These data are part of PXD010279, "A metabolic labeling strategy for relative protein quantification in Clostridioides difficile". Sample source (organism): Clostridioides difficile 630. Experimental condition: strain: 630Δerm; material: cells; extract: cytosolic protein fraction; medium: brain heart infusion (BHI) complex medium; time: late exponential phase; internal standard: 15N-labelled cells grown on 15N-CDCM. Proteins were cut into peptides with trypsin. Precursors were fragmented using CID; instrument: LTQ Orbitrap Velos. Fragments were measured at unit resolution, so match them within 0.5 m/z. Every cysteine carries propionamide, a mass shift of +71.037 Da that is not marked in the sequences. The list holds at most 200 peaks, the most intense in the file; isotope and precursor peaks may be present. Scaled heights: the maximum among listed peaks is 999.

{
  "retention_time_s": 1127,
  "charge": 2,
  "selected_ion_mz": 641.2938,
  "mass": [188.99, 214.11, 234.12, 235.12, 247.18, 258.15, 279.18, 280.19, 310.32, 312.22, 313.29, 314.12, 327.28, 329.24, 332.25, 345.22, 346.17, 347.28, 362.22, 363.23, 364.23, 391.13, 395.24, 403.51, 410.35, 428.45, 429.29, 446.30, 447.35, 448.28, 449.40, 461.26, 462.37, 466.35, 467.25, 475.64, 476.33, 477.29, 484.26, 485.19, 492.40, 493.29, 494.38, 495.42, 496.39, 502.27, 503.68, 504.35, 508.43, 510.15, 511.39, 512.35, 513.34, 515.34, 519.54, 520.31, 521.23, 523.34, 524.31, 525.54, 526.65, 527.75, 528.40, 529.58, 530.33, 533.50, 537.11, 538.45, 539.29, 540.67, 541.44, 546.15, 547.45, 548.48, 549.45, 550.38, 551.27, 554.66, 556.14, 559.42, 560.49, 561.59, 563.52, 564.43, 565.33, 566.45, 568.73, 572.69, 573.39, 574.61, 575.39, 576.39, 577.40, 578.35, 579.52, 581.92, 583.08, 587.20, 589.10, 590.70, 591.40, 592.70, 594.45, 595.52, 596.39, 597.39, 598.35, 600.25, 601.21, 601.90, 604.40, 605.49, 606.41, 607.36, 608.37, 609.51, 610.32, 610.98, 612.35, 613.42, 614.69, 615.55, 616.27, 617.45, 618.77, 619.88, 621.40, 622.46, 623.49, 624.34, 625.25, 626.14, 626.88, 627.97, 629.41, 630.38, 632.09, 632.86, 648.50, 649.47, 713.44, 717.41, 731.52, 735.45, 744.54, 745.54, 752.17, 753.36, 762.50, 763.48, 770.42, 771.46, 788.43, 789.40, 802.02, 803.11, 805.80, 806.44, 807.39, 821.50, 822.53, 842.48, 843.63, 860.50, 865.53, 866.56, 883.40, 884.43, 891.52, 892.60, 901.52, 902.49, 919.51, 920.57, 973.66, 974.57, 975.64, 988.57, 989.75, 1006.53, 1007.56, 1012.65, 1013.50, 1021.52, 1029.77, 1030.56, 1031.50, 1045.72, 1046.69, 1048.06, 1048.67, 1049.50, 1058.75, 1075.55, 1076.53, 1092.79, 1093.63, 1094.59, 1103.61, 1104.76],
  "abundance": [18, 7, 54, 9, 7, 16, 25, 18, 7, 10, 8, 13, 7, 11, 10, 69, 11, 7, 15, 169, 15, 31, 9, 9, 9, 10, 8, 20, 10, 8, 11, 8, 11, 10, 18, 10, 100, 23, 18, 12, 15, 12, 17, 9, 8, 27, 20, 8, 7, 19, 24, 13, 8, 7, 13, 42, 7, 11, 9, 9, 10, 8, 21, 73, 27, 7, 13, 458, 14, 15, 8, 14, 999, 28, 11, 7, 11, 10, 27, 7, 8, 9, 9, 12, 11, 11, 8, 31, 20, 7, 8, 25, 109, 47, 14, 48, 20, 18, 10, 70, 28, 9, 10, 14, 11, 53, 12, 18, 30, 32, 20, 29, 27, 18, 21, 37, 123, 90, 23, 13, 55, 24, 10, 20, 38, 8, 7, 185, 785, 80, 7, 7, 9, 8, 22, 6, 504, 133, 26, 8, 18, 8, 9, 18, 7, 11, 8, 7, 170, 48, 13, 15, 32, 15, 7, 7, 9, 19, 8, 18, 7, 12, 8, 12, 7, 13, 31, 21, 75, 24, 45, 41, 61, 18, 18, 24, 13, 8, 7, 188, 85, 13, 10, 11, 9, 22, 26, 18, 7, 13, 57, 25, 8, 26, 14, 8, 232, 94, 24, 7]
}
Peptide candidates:
1. TSSN[Deamidated]ENTAIESK (very strong, 99%)
Elemental formula: C50H84N14O25 | Mass error: -0.1 ppm | Bond coverage: 8 of 11 | Protein: Protein translocase subunit SecA 2 (secA2, Q183M9) | Species: Clostridioides difficile | Observed mass: 1280.573 Da | Order not fixed by the main ion series: T1-S2, T7-A8, S11-K12
Assignments: 363.23 -> y3 +ESK, 476.33 -> y4 +I, 648.50 -> y6 +TA, 762.50 -> y7 +N, 446.30 -> y8^2+ +E, 1006.53 -> y9 +N[Deamidated], 1093.63 -> y10 +S, 391.13 -> b4, 520.31 -> b5 +E, 919.51 -> b9, 1048.67 -> b10 +E, 345.22 -> y3-H2O, 1075.55 -> y10-H2O, 538.45 -> y10-H2O^2+, 502.27 -> b5-H2O, 788.43 -> b8-H2O, 901.52 -> b9-H2O, 1030.56 -> b10-H2O, 1031.50 -> b10-NH3, 547.45 -> y5 or y10^2+, 632.09 -> precursor-H2O^2+, 364.23 -> y3 isotope, 477.29 -> y4 isotope, 521.23 -> b5 isotope, 649.47 -> y6 isotope, 763.48 -> y7 isotope, 920.57 -> b9 isotope, 1007.56 -> y9 isotope, 1049.50 -> b10 isotope, 1076.53 -> y10-H2O isotope, 1094.59 -> y10 isotope